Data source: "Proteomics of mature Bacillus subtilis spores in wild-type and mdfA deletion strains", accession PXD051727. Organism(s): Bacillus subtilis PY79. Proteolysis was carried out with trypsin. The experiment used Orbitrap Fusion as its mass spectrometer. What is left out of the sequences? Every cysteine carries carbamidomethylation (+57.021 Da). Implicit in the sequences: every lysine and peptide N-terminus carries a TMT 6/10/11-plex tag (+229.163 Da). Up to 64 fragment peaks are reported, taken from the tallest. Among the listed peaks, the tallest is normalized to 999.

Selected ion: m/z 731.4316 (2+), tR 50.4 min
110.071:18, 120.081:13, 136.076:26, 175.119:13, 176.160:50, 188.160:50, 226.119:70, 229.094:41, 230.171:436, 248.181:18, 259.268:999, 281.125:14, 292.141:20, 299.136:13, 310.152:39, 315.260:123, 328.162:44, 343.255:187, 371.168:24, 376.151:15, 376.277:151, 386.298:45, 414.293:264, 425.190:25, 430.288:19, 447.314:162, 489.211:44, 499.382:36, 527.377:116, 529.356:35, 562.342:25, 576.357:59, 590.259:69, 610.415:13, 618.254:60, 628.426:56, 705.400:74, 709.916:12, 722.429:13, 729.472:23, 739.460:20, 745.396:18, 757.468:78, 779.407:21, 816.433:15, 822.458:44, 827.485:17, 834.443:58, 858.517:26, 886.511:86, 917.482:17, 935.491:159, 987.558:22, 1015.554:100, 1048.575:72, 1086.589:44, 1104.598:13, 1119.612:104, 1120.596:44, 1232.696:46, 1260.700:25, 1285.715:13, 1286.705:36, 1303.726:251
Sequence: LAITEEEAK - 0.99
Mods: only the fixed ones
Chemical formula: C59[13C]8H114N12[15N]2O21
Mass error: -0.4 ppm
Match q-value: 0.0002
Protein: Glutamyl-tRNA(Gln) amidotransferase subunit C (gatC, O06492)
Location: 18-26
Precursor neutral mass: 1460.849 Da
Ions assigned: [(230.171, "intact tag"), (315.260, "a1"), (343.255, "b1"), (376.277, "y1"), (386.298, "a2"), (414.293, "b2"), (430.288, "y2-NH3"), (447.314, "y2"), (499.382, "a3"), (527.377, "b3"), (576.357, "y3"), (610.415, "b4-H2O"), (628.426, "b4"), (705.400, "y4"), (722.429, "prec-H2O 2+"), (729.472, "a5"), (739.460, "b5-H2O"), (757.468, "b5"), (816.433, "y5-H2O"), (834.443, "y5"), (858.517, "a6"), (886.511, "b6"), (917.482, "y6-H2O"), (935.491, "y6"), (987.558, "a7"), (1015.554, "b7"), (1048.575, "y7"), (1086.589, "b8"), (1119.612, "y8")]